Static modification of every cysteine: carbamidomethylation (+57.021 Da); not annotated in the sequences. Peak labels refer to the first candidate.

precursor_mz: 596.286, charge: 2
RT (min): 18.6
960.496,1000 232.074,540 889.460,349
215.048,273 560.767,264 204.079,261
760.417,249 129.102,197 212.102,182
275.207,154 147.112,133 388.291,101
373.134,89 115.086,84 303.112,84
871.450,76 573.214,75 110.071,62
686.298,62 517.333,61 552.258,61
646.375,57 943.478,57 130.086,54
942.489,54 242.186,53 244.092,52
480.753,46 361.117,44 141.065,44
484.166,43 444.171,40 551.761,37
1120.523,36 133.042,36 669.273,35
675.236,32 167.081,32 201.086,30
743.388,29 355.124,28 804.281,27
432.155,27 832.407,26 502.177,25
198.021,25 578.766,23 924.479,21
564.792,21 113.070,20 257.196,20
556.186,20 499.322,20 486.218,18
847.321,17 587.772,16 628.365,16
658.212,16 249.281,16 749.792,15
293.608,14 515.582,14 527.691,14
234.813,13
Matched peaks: 147.112 is y1, 275.207 is y2, 388.291 is y3, 517.333 is y4, 646.375 is y5, 760.417 is y6, 889.460 is y7, 960.496 is y8, 480.753 is y8(2+), 1120.523 is y9, 560.767 is y9(2+), 232.074 is b2, 303.112 is b3, 432.155 is b4, 675.236 is b6, 804.281 is b7, 129.102 is y1-H2O, 130.086 is y1-NH3, 257.196 is y2-H2O, 499.322 is y4-H2O, 628.365 is y5-H2O, 743.388 is y6-NH3, 871.450 is y7-H2O, 942.489 is y8-H2O, 943.478 is y8-NH3, 551.761 is y9-H2O(2+), 552.258 is y9-NH3(2+), 658.212 is b6-NH3, 204.079 is a2, 587.772 is precursor-NH3(2+), 201.086 is AE internal, 242.186 is LK internal, 244.092 is EN internal, 355.124 is ENE-H2O internal, 361.117 is CAE internal, 373.134 is ENE internal, 444.171 is AENE internal, 486.218 is NEEL internal, 502.177 is ENEE internal, 133.042 is Imm-C(cam)
Best match: ACAENEELKK - very high
Modifications: only the fixed ones
Chemical formula: C48H82N14O19S
Intensity explained: 80%
Backbone bonds with an ion: 9 of 9
Protein: Alanine dehydrogenase (Fjoh_0022, A5FP13)
Protein positions: 332-341
Organism: Flavobacterium johnsoniae

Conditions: Species sampled: Flavobacterium johnsoniae UW101. Sample details: strain: UW101; extract: SDS-PAGE gel bands, trypsin digest. Proteolysis was carried out with trypsin. Acquisition was done on Orbitrap Fusion Lumos.